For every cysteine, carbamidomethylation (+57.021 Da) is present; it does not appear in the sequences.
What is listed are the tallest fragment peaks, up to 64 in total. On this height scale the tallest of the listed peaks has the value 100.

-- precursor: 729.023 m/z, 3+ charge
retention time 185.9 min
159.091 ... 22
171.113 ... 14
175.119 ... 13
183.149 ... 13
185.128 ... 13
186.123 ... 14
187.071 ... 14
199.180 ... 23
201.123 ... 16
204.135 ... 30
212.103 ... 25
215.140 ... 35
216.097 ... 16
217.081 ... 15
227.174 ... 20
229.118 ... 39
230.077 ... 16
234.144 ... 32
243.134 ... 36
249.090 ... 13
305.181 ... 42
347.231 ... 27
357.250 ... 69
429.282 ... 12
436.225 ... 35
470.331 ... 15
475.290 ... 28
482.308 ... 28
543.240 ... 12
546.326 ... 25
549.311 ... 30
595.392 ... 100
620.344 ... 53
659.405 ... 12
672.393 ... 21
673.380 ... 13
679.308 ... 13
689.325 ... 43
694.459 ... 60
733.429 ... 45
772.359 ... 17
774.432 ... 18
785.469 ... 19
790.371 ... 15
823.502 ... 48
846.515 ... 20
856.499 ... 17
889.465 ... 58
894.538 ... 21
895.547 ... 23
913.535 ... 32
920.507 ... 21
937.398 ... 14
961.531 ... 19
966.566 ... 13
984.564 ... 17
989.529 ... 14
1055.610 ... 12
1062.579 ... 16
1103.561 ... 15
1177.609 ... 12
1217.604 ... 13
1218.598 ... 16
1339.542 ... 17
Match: KADCTITM(ox)ADTDLLALMTGK, 0.99
Mods: oxidation on M8
Chemical formula: C90H157N23O33S3
Theoretical neutral mass: 2184.0476 Da
Explained intensity: 27%
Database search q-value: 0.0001
Protein: Sterol carrier protein 2 (SCP2, H0ZFP9)
Residues: 479-498
Taxon: Taeniopygia guttata
Precursor neutral mass: 2184.047 Da
Residues whose order the peaks leave open: K1-I6, G19-K20
Identified fragments:
y2+ 204.14
y3+ 305.18
y4+ 436.23
y5+ 549.31
y6+ 620.34
y7+ 733.43
y8+ 846.52
y9+ 961.53
y10+ 1062.58
y11+ 1177.61
b6+ 689.33
b7+ 790.37
b8+ 937.40
b12+ 1339.54
y2-H2O+ 186.12
b7-H2O+ 772.36

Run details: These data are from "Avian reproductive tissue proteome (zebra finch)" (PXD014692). Material from Taeniopygia guttata was analysed. Digest: trypsin. MS instrument: Q Exactive | fragmentation: HCD.